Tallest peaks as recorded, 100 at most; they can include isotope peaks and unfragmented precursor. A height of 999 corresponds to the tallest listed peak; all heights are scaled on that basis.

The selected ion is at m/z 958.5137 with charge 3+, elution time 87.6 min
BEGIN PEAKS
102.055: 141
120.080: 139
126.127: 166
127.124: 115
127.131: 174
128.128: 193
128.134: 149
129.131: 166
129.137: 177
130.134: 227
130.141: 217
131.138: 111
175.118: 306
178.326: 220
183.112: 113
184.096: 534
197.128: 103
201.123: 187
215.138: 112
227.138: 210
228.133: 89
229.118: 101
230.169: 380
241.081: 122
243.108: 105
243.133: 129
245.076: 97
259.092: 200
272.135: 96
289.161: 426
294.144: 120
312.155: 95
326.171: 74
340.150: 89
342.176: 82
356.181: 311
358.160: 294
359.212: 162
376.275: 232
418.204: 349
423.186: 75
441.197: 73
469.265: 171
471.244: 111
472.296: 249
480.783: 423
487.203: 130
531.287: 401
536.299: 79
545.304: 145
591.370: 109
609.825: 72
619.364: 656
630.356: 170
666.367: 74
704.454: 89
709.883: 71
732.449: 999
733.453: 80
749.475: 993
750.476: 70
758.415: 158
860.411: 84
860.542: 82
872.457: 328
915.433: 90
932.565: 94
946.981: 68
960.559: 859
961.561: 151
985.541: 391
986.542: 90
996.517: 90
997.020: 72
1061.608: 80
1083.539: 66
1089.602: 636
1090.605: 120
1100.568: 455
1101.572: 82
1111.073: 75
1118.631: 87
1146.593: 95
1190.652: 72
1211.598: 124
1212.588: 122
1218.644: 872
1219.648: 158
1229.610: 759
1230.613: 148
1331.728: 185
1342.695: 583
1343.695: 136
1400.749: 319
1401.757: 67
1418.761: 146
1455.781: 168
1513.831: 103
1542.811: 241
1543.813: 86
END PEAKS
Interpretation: [TMT6plex]-ELFLK[Succinyl]EEISLLEDLNQVIENR, very likely
PTMs: a TMT 6/10/11-plex tag on the N-terminus and succinylation on K5; Elemental formula: C125[13C]4H210N29[15N]O43; Theoretical neutral mass: 2872.5273 Da; Mass error: -2.8 ppm; Matched intensity: 80%; Bonds covered: 20 of 20; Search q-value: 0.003; From protein: Sarcalumenin (Srl, Q7TQ48); Position in protein: 304-324; Residues the ladder does not order: none
Labelled peaks: {"102.06": "imm. E", "120.08": "imm. F", "126.13": "reporter ion", "127.12": "reporter ion", "127.13": "reporter ion", "128.13": "reporter ion", "128.13": "reporter ion", "129.13": "reporter ion", "129.14": "reporter ion", "130.13": "reporter ion", "130.14": "reporter ion", "131.14": "reporter ion", "175.12": "y1", "183.11": "internal-IS-H2O", "201.12": "internal-IS", "215.14": "internal-EI-CO", "228.13": "internal-LN", "229.12": "internal-DL", "230.17": "intact tag", "241.08": "internal-EE-H2O", "243.11": "internal-NQ", "243.13": "internal-EI", "245.08": "internal-ED", "259.09": "internal-EE", "272.14": "y2-NH3", "289.16": "y2", "340.15": "internal-K[Succinyl]E-H2O", "342.18": "internal-NQV", "358.16": "internal-K[Succinyl]E", "359.21": "b1", "418.20": "y3", "471.24": "internal-LK[Succinyl]E", "472.30": "b2", "480.78": "b5++", "487.20": "internal-K[Succinyl]EE", "531.29": "y4", "536.30": "b6-H2O++", "545.30": "b6++", "591.37": "a3", "609.83": "b7++", "619.36": "b3", "630.36": "y5", "666.37": "b8++", "704.45": "a4", "709.88": "b9++", "732.45": "b4", "733.45": "b4 13C", "758.42": "y6", "872.46": "y7", "932.57": "a5", "960.56": "b5", "961.56": "b5 13C", "985.54": "y8", "986.54": "y8 13C", "1061.61": "a6", "1083.54": "y9-NH3", "1089.60": "b6", "1090.61": "b6 13C", "1100.57": "y9", "1101.57": "y9 13C", "1190.65": "a7", "1211.60": "y10-H2O", "1218.64": "b7", "1219.65": "b7 13C", "1229.61": "y10", "1230.61": "y10 13C", "1331.73": "b8", "1342.70": "y11", "1343.70": "y11 13C", "1400.75": "b9-H2O", "1401.76": "b9-H2O 13C", "1418.76": "b9", "1455.78": "y12", "1513.83": "b10-H2O", "1542.81": "y13", "1543.81": "y13 13C"}

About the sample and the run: organism=Mus musculus. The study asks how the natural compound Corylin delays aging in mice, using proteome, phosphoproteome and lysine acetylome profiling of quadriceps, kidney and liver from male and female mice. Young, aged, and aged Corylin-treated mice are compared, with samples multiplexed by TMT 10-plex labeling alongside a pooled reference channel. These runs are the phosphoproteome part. Sample conditions: strain: C57BL/6J; material: quadriceps muscle; extract: TiO2 phosphopeptide enrichment (acetyl-lysine flow-through); sex: female; mixed groups: young, aged, aged + Corylin, pooled reference. The proteins underwent trypsin digestion. The spectra were recorded on Orbitrap Fusion Lumos.